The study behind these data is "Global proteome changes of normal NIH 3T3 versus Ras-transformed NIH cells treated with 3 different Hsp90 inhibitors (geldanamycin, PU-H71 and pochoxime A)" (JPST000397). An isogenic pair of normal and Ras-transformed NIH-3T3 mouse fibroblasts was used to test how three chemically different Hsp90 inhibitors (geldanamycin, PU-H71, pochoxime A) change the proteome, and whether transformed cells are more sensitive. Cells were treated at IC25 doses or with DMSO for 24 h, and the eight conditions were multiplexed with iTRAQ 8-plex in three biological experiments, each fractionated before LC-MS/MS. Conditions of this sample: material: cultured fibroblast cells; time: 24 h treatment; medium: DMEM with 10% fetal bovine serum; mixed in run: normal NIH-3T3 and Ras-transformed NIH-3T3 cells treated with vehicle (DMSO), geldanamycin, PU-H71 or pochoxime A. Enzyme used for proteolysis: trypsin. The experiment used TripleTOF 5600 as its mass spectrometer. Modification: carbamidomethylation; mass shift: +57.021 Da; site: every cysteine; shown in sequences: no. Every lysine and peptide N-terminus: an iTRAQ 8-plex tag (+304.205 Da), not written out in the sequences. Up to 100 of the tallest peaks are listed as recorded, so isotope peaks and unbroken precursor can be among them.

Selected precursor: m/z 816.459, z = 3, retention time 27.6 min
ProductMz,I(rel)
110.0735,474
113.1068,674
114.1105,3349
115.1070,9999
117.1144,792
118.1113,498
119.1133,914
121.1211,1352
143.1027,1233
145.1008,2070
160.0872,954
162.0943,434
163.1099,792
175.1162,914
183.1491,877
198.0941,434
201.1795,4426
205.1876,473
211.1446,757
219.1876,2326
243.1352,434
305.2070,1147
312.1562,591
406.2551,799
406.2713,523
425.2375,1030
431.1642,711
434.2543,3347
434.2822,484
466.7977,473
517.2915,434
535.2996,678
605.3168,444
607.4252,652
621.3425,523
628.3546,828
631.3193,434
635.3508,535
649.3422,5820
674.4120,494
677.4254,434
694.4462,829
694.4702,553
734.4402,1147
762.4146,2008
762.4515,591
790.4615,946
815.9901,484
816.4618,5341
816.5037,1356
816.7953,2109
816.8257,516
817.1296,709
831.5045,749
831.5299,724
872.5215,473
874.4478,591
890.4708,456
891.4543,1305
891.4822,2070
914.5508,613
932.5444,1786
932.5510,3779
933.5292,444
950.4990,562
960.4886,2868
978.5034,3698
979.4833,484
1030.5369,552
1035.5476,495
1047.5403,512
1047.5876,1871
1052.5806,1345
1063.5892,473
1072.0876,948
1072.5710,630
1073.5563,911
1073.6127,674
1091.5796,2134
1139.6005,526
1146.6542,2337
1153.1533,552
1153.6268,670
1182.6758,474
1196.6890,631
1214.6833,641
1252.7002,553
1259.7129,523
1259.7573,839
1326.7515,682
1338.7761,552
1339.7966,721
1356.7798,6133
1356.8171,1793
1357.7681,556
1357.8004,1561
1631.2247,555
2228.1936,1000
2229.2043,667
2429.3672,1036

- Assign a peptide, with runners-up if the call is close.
  1. ETNLESLPLVDTHSKR (99%)

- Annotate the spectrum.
  175.1162 y1, 607.4252 y2, 694.4462 y3, 831.5045 y4, 932.5510 y5, 1047.5876 y6, 1146.6542 y7, 1259.7573 y8, 1356.7798 y9, 434.2543 b1, 535.2996 b2, 649.3422 b3, 762.4146 b4, 891.4822 b5, 978.5034 b6, 1091.5796 b7, 677.4254 y3-17, 914.5508 y5-18, 1030.5369 y6-17, 1338.7761 y9-18, 517.2915 b2-18, 874.4478 b5-17, 960.4886 b6-18, 1073.5563 b7-18, 406.2551 a1, 621.3425 a3, 1063.5892 a7, 816.4618 precursor^3, 183.1491 internal-LP-28, 211.1446 internal-LP, 243.1352 internal-LE, 425.2375 internal-PLVD, 110.0735 Imm-H, 113.1068 reporter ion, 114.1105 reporter ion, 115.1070 reporter ion, 117.1144 reporter ion, 118.1113 reporter ion, 119.1133 reporter ion, 121.1211 reporter ion, 816.7953 precursor^3 M+1, 817.1296 precursor^3 M+2

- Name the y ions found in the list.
  y1, y2, y3, y4, y5, y6, y7, y8 and y9.